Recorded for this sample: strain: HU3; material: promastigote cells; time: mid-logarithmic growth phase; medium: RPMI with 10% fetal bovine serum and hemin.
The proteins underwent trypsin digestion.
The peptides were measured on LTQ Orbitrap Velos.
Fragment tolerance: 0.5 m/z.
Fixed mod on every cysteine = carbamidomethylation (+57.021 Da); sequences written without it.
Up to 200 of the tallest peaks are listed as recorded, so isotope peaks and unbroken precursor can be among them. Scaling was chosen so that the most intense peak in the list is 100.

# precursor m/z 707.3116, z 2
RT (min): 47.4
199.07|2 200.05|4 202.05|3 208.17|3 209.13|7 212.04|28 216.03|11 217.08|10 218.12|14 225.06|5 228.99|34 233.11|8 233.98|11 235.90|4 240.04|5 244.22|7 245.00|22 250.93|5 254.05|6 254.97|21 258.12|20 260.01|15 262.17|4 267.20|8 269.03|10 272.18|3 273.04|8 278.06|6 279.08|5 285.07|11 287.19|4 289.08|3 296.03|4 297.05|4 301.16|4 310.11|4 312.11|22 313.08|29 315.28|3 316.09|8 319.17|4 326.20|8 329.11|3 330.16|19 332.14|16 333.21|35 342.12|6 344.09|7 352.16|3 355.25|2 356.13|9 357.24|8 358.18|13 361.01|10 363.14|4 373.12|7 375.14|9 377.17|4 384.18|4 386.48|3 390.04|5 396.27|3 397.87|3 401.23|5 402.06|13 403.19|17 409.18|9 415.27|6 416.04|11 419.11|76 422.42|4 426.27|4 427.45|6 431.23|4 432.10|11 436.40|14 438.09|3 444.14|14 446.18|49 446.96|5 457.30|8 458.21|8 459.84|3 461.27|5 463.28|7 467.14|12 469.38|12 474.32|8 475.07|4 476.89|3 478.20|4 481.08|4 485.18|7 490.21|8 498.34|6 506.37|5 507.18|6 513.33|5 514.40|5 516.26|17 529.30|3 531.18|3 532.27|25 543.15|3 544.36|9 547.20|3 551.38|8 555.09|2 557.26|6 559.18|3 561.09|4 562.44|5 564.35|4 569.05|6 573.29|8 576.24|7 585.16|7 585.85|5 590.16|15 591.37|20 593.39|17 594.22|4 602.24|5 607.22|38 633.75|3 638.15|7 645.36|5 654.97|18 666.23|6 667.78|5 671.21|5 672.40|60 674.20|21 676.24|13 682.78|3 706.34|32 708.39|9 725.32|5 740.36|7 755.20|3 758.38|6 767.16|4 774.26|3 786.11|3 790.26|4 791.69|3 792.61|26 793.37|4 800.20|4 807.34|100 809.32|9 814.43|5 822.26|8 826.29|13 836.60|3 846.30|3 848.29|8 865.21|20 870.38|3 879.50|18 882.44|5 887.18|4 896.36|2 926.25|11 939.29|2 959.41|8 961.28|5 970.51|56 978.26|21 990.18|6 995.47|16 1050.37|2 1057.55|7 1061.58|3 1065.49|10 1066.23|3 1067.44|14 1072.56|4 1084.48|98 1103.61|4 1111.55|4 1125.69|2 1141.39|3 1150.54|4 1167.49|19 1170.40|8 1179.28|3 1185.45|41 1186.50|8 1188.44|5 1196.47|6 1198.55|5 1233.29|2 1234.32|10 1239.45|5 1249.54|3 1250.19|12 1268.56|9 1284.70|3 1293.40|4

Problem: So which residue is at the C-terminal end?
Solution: That is lysine (K).

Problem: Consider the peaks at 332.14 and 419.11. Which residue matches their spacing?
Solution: Observed 86.97, residue mass 87.03, matched to serine (S).

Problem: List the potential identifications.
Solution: {"NNTNYDCISNAK": 0.99}

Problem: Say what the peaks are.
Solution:
218.12 → y2 +AK
332.14 → y3 +N
419.11 → y4 +S
532.27 → y5 +I
807.34 → y7 +DC
970.51 → y8 +Y
1084.48 → y9 +N
1185.45 → y10 +T
593.39 → y10++
228.99 → b2 +NN
330.16 → b3 +T
444.14 → b4 +N
607.22 → b5 +Y
995.47 → b8 +DCI
1196.47 → b10 +SN
401.23 → y4-H2O
1067.44 → y9-NH3
1167.49 → y10-H2O
212.04 → b2-NH3
312.11 → b3-H2O
313.08 → b3-NH3
590.16 → b5-NH3
865.21 → b7-NH3
978.26 → b8-NH3
1186.50 → y10 isotope

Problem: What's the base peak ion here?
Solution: m/z 807.34 is labelled y7, which refers to the last 7 residues (DCISNAK), charge 1+.

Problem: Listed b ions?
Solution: b2, b3, b4, b5, b8 and b10.

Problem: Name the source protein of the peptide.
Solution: Serine/threonine-protein phosphatase (CGC20_24540, A0A3S5H5F8), residues 111 to 122.